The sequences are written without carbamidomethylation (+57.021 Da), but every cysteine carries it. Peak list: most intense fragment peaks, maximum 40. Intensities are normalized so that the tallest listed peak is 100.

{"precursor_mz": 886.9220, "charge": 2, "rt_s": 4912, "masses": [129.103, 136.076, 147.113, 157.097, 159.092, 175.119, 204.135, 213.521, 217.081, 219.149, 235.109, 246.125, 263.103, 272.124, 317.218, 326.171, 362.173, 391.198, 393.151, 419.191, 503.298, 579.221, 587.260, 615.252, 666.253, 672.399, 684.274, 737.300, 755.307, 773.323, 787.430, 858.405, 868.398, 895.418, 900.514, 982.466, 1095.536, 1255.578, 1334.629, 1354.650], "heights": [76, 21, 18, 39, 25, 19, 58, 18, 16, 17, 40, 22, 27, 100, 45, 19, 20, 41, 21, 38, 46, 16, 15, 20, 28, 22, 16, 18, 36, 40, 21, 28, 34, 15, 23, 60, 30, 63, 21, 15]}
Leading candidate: GVDFVCISDNYWLGK 0.99
Molecular formula: C81H117N19O24S | Share of listed intensity explained: 66% | Bonds covered: 12 of 14 | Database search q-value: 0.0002 | Taxon: Dreissena polymorpha
Peak annotations:
129.103 → a2+
136.076 → imm(Y)
147.113 → y1+
157.097 → b2+
159.092 → imm(W)
204.135 → y2+
235.109 → internal DF-CO
263.103 → internal DF
272.124 → b3+
317.218 → y3+
362.173 → internal VDF
391.198 → a4+
419.191 → b4+
503.298 → y4+
579.221 → internal DNYW
858.405 → y14++
895.418 → y7+
982.466 → y8+
1095.536 → y9+
1255.578 → y10+
1354.650 → y11+
Probably co-isolated: SEFENTLRVEEPNTLIDLALAER (3+), giving y1+ 175.119, b2+ 217.081, y6+ 672.399, y7+ 787.430, y8+ 900.514, b11+ 1334.629

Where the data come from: Origin (species): Dreissena polymorpha. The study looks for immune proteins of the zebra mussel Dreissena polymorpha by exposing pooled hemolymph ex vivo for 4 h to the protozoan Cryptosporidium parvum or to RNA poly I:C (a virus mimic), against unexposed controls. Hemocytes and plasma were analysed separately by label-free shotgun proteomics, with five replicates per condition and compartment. Digest: trypsin. Mass spectrometer used: Q Exactive HF.